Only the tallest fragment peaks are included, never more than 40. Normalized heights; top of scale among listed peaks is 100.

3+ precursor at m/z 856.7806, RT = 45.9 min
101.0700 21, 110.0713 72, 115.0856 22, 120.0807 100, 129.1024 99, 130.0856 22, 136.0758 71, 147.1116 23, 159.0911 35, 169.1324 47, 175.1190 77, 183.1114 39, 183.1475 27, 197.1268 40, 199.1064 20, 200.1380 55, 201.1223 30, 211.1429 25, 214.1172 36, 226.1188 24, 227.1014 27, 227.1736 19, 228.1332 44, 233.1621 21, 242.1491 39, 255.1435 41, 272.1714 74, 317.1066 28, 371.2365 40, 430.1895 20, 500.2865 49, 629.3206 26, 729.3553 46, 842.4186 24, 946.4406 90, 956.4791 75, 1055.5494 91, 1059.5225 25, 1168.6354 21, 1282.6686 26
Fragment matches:
175.1190 → y1 +R
272.1714 → y2 +P
371.2365 → y3 +V
500.2865 → y4 +E
729.3553 → y6 +ND
956.4791 → y8 +NL
1055.5494 → y9 +V
1168.6354 → y10 +I
1282.6686 → y11 +N
317.1066 → b4
430.1895 → b5 +L
629.3206 → b7 +KA
946.4406 → b10 +STE
1059.5225 → b11 +L
255.1435 → y2-NH3
169.1324 → int VP-CO
197.1268 → int VP
200.1380 → int KA
214.1172 → int VN
228.1332 → int QV
242.1491 → int LQ
101.0700 → imm Q
Top candidate: DSGGLKASTELQVNIVNLNDEVPR (high, 99%)
Molecular formula: C108H182N32O40; Theoretical neutral mass: 2567.3191 Da; Explained intensity: 59%

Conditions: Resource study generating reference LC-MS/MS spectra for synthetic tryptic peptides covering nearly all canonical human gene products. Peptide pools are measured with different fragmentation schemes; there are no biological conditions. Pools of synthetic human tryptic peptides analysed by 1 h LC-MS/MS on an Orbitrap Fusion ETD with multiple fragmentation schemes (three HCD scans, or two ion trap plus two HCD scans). Recorded for this sample: run type: standard. Fragmentation | HCD. The peptides are synthetic standards.